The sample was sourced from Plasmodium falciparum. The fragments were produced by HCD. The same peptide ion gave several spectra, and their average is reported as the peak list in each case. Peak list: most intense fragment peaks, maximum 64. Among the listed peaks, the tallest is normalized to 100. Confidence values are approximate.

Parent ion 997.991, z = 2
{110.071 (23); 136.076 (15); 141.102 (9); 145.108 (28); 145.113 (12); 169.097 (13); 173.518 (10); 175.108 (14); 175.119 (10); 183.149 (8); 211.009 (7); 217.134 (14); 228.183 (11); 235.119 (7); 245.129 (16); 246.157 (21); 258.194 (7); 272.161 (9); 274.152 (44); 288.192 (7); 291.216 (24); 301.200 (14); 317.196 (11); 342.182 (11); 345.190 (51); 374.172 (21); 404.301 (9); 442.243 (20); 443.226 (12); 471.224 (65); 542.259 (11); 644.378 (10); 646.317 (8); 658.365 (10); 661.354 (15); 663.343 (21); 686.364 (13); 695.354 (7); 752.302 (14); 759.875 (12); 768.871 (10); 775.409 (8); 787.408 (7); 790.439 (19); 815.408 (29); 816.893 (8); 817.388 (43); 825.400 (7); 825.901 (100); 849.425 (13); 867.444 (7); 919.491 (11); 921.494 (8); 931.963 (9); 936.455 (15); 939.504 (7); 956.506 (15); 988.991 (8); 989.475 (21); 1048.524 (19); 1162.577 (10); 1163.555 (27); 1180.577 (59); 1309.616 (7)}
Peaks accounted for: {"663.343": "y4", "849.425": "y5 +W", "936.455": "y6 +S", "1180.577": "y8 +PF", "1309.616": "y9 +E", "825.901": "y12++ +PPF", "274.152": "b1 +[iTRAQ4plex]-E", "345.190": "b2 +A", "442.243": "b3 +P", "686.364": "b5 +PF", "815.408": "b6 +E", "867.444": "b12++", "931.963": "b13++ +E", "646.317": "y4-NH3", "1162.577": "y8-H2O", "1163.555": "y8-NH3", "816.893": "y12-H2O++", "817.388": "y12-NH3++", "246.157": "a1", "317.196": "a2", "658.365": "a5", "787.408": "a6", "988.991": "precursor-H2O++", "989.475": "precursor-NH3++", "141.102": "internal AP-CO", "169.097": "internal AP", "217.134": "internal PF-CO", "245.129": "internal PF", "342.182": "internal PPF", "374.172": "internal PFE", "471.224": "internal PPFE", "790.439": "internal PFSWK[iTRAQ4plex]", "919.491": "internal PFSWK[iTRAQ4plex]E", "145.108": "tag ion"}
Interpretation: [iTRAQ4plex]-EAPPFEPFSWK[iTRAQ4plex]EEN
Posterior probability: 0.99
Theoretical neutral mass: 1993.9665 Da | Matched intensity: 69% | Backbone bonds with an ion: 10 of 13 | Stretches of unproven order: P4-F5, P7-F8, K11-E12